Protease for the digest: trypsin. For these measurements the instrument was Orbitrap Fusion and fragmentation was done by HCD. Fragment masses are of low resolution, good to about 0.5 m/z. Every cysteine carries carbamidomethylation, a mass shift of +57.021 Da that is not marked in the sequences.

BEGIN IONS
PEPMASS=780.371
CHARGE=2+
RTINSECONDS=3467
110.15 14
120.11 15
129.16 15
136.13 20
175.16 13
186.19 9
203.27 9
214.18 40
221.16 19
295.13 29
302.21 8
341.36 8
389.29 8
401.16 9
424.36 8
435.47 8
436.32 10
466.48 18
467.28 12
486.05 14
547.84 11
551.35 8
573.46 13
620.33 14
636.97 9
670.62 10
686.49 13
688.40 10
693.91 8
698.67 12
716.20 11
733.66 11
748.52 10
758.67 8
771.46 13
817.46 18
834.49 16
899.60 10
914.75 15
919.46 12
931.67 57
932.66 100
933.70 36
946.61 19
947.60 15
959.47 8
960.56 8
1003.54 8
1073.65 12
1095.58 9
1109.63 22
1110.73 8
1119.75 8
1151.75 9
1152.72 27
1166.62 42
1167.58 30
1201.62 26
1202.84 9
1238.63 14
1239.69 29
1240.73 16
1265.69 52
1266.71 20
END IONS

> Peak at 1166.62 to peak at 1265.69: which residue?
A gap of 99.07 fits valine (V), residue mass 99.07.

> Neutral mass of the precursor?
Neutral mass: 1558.727 Da; formula: (m/z − 1.00728) × 2.

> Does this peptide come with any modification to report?
Yes, the peptide has oxidation on M2.

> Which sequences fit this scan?
FM[Oxidation]VGYEMLAQAQR
Reliability: confident
Also possible: none close

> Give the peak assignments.
136.13 → imm. Y
175.16 → y(1)
295.13 → b(2)
573.46 → y(5)
686.49 → y(6)
771.46 → parent-H2O++
817.46 → y(7)
946.61 → y(8)
959.47 → a(8)
1109.63 → y(9)
1110.73 → y(9) iso1
1166.62 → y(10)
1167.58 → y(10) iso1
1239.69 → b(11)-H2O
1240.73 → b(11)-H2O iso1
1265.69 → y(11)
1266.71 → y(11) iso1

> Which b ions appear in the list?
b2.